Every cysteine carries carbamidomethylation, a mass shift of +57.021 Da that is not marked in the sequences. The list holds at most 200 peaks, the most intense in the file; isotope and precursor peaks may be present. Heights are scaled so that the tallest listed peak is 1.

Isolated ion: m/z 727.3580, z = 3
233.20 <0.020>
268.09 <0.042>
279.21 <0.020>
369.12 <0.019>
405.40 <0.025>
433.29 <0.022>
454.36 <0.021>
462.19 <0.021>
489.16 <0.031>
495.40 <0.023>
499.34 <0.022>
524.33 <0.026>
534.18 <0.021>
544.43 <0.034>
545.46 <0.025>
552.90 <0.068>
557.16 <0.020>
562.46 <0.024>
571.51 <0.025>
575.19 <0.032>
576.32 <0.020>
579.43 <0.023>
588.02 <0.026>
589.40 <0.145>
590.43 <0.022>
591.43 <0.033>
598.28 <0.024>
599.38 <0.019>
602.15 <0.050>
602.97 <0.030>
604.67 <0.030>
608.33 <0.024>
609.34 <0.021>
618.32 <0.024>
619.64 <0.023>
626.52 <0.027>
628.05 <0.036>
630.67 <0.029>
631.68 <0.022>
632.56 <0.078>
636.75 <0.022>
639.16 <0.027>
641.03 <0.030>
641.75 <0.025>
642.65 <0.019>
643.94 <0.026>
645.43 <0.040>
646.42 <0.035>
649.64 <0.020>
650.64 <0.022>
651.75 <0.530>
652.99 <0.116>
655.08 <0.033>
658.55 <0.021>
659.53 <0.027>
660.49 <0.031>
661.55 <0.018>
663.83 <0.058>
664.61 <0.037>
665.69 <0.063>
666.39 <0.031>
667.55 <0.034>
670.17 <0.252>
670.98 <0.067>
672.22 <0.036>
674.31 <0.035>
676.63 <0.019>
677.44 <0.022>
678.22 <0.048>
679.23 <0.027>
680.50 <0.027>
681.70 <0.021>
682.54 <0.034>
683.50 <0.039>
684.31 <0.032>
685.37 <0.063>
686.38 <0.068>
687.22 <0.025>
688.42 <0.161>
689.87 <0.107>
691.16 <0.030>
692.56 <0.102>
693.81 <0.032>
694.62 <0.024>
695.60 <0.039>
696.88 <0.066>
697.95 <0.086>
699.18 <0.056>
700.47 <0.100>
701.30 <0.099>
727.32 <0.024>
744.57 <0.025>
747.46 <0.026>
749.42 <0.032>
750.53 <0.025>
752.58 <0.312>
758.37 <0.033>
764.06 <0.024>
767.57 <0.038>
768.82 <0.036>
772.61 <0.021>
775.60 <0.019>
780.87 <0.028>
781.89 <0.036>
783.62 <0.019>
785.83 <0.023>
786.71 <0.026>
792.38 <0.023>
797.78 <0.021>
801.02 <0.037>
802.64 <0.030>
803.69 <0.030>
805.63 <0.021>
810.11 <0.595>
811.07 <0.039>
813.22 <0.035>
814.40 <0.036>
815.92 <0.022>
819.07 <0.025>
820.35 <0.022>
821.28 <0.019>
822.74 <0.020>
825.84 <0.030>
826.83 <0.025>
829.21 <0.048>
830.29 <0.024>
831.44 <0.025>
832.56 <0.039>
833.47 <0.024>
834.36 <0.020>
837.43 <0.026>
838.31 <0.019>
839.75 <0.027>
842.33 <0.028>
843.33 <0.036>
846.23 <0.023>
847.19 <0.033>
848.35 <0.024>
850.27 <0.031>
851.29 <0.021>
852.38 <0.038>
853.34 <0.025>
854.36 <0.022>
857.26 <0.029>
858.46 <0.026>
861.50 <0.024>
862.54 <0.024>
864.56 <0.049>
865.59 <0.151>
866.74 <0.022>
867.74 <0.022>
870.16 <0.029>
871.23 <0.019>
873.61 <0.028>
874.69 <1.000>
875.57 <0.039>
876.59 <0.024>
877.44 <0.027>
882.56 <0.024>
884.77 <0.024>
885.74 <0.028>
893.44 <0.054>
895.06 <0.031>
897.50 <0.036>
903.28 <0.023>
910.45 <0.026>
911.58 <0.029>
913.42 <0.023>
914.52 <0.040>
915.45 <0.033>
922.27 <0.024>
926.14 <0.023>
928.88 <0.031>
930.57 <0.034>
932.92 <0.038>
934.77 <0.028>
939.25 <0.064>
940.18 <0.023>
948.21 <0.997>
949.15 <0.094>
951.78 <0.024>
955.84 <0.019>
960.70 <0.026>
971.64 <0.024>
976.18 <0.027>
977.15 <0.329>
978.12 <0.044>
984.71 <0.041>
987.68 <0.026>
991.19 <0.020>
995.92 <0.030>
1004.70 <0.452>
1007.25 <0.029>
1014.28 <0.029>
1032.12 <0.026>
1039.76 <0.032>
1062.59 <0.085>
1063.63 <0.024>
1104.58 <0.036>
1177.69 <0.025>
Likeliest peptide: ATLFEDGAATVGHYTAVQNSK
Confidence in the match: 99%
Modified residues: none; Elemental formula: C95H146N26O33; Precursor mass error: -1.1 ppm; Intensity explained: 37%; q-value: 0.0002; Residues whose order the peaks leave open: A1-T2, G7-A8, A9-V11, G12-H13, Y14-K21
Assignments:
| m/z | ion |
|---|---|
| 874.69 | y17^2 |
| 948.21 | y18^2 |
| 810.11 | y16^2 |
| 1004.70 | y19^2 |
| 752.58 | y15^2 |
| 670.17 | y19^3 |
| 688.42 | y13^2 |
| 865.59 | y17-H2O^2 |
| 697.95 | y20-H2O^3 |
| 1104.58 | y10 |
| 910.45 | y8 |
| 433.29 | b4 |

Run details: The study's record names Mus musculus and Rattus norvegicus. Sample conditions: material: brain membrane fraction; treatment: affinity purification with anti-GBRG2; method: Orbitrap Elite, CID top10. The protease used was trypsin. The data were collected using CID fragmentation. Fragment m/z values are accurate only to about 0.5.